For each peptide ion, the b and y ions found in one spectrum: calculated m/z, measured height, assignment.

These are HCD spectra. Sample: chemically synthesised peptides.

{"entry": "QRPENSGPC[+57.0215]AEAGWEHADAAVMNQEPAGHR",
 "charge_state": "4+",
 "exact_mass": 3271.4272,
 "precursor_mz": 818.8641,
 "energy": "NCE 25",
 "data": [[175.119,8,"y1"],[269.148,19,"y5^2+"],[285.167,7,"b2"],[369.199,4,"y3"],[385.183,3,"b7^2+"],[433.709,3,"b8^2+"],[440.236,4,"y4"],[454.720,6,"y8^2+"],[513.725,3,"b9^2+"],[520.241,11,"y9^2+"],[537.289,100,"y5"],[549.243,5,"b10^2+"],[569.775,2,"y10^2+"],[613.765,7,"b11^2+"],[625.305,4,"b5"],[649.283,5,"b12^2+"],[664.947,2,"b18^3+"],[666.332,32,"y6"],[688.626,7,"b19^3+"],[712.305,9,"b20^3+"],[733.844,3,"y14^2+"],[769.359,11,"b7"],[794.390,14,"y7"],[802.373,7,"y15^2+"],[835.355,4,"b15^2+"],[835.366,4,"y23^3+"],[866.895,3,"y16^2+"],[869.708,9,"b24^3+"],[903.884,3,"b16^2+"],[908.433,18,"y8"],[912.722,4,"b25^3+"],[939.403,4,"b17^2+"],[959.934,3,"y17^2+"],[988.445,13,"y18^2+"],[996.916,8,"b18^2+"],[1032.435,12,"b19^2+"],[1039.474,11,"y9"],[1067.953,33,"b20^2+"],[1088.485,6,"y20^2+"],[1097.479,3,"b10"],[1117.488,40,"b21^2+"],[1124.003,4,"y21^2+"],[1183.008,18,"b22^2+"],[1226.522,5,"b11"],[1240.029,4,"b23^2+"],[1368.580,3,"b25^2+"]]}

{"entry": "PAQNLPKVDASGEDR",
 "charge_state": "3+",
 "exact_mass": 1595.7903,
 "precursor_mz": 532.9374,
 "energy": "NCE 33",
 "data": [[169.097,54,"b2"],[175.119,94,"y1"],[290.146,24,"y2"],[297.156,30,"b3"],[411.199,35,"b4"],[419.188,10,"y3"],[424.753,7,"b8^2+"],[476.210,27,"y4"],[482.267,13,"b9^2+"],[488.738,20,"y9^2+"],[524.283,57,"b5"],[537.265,81,"y10^2+"],[563.242,44,"y5"],[593.807,19,"y11^2+"],[621.336,55,"b6"],[634.279,75,"y6"],[650.828,31,"y12^2+"],[654.333,10,"b13^2+"],[711.847,10,"b14^2+"],[714.857,42,"y13^2+"],[749.306,39,"y7"],[750.376,100,"y14^2+"],[848.374,53,"y8"],[976.469,13,"y9"],[1073.522,50,"y10"]]}

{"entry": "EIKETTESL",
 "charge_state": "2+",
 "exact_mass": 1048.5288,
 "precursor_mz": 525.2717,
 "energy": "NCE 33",
 "data": [[132.102,74,"y1"],[219.134,100,"y2"],[243.134,4,"b2"],[348.177,1,"y3"],[371.229,3,"b3"],[416.208,1,"b7^2+"],[449.224,1,"y4"],[500.271,9,"b4"],[550.272,1,"y5"],[601.319,5,"b5"],[702.367,4,"b6"],[807.409,14,"y7"],[831.409,4,"b7"],[918.441,3,"b8"]]}

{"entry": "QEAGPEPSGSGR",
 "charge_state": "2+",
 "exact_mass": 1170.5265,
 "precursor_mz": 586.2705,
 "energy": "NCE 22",
 "data": [[232.140,2,"y2"],[258.108,26,"b2"],[280.643,2,"y6^2+"],[329.146,15,"b3"],[376.194,6,"y4"],[386.167,9,"b4"],[393.691,21,"y8^2+"],[422.201,20,"y9^2+"],[457.720,21,"y10^2+"],[463.226,3,"y5"],[560.279,100,"y6"],[612.262,8,"b6"],[689.321,2,"y7"],[786.374,23,"y8"],[843.396,24,"y9"],[914.433,35,"y10"],[1043.475,3,"y11"]]}

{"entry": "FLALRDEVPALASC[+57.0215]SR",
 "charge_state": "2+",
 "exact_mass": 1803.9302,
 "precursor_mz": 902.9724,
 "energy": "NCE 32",
 "data": [[175.119,41,"y1"],[261.160,30,"b2"],[262.151,8,"y2"],[332.197,25,"b3"],[509.214,8,"y4"],[580.251,8,"y5"],[601.382,10,"b5"],[680.836,7,"y12^2+"],[716.409,27,"b6"],[772.896,9,"y14^2+"],[845.452,46,"b7"],[861.425,100,"y8"],[944.520,45,"b8"],[960.493,58,"y9"],[1089.536,38,"y10"],[1112.610,20,"b10"],[1204.563,35,"y11"],[1225.694,21,"b11"],[1296.731,15,"b12"],[1383.763,8,"b13"],[1630.826,9,"b15"]]}

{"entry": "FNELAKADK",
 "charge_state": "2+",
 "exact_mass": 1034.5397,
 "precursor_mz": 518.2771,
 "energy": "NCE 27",
 "data": [[147.113,32,"y1"],[262.119,100,"b2"],[323.200,1,"y6^2+"],[333.177,27,"y3"],[387.721,9,"y7^2+"],[391.161,54,"b3"],[444.743,79,"y8^2+"],[461.272,22,"y4"],[504.245,11,"b4"],[532.309,69,"y5"],[575.282,6,"b5"],[645.393,57,"y6"],[703.377,1,"b6"],[774.436,83,"y7"],[888.479,28,"y8"],[889.441,23,"b8"]]}

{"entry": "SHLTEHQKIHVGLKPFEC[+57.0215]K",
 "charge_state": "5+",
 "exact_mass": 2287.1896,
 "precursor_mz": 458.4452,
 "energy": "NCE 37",
 "data": [[147.113,68,"y1"],[225.098,69,"b2"],[307.143,100,"y2"],[338.182,18,"b3"],[340.657,26,"y5^2+"],[353.169,9,"b6^2+"],[404.548,14,"b10^3+"],[436.186,31,"y3"],[439.230,12,"b4"],[481.246,6,"b8^2+"],[494.272,12,"b13^3+"],[568.273,32,"b5"],[583.254,42,"y4"],[606.318,8,"b10^2+"],[607.821,9,"y10^2+"],[618.344,12,"b16^3+"],[680.307,99,"y5"],[705.331,16,"b6"],[808.402,10,"y6"],[978.508,10,"y8"]]}